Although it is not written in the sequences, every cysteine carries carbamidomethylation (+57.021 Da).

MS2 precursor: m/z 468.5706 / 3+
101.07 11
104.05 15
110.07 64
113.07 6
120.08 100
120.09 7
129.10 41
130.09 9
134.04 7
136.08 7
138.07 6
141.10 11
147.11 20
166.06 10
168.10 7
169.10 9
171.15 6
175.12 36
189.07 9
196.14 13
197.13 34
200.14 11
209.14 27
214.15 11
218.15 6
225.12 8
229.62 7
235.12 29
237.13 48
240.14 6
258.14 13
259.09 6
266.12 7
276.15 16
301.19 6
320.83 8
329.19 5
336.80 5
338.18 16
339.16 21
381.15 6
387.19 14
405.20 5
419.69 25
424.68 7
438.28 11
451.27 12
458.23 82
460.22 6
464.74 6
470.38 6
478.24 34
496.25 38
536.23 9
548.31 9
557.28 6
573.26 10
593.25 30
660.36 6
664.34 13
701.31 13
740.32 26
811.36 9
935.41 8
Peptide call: QLNLPHQDPADR
Est. probability: 0.90
Alternative assignments: n/a
Molecular formula: C59H94N20O20
Precursor error: -3.8 ppm
Intensity explained: 32%
Backbone bonds with an ion: 6 of 11
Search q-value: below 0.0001
Source protein: PIN domain-containing protein (NITMOv2_4423, A0A0K2GIK8)
Protein's organism: Nitrospira moscoviensis
Fragment assignments: 101.07 a1 | 110.07 immonium H | 175.12 y1 | 214.15 a2 | 225.12 b2-17 | 229.62 y4^2+ | 338.18 b3-18 | 339.16 b3-17 | 381.15 int. HQD | 419.69 y7^2+ | 451.27 b4-18 | 458.23 y4 | 464.74 b8-18^2+ | 548.31 b5-18 | 573.26 y5 | 701.31 y6 | 935.41 y8
Likely also present: HVTASPAFGMEEK (3+, m/z 468.56): 147.11 y1 | 237.13 b2 | 276.15 y2 | 405.20 y3 | 496.25 b5 | 536.23 y4 | 593.25 y5 | 664.34 b7 | 740.32 y6 | 811.36 y7

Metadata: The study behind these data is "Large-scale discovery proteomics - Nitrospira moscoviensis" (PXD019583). Sample organism: Nitrospira moscoviensis. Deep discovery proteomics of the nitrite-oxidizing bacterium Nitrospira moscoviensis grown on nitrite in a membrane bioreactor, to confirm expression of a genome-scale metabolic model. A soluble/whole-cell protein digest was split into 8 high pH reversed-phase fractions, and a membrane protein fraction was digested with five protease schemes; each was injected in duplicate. Sample details: run type: fraction series; strain: M-1; genome: NZ_CP011801.1; material: cells; medium: NOB mineral salts medium with nitrite; setting: membrane bioreactor, steady state; extract: soluble protein fraction, high pH reversed-phase fractionated; fraction: high pH fraction 8. Peptides were produced with trypsin as the protease. MS/MS acquired on Q Exactive.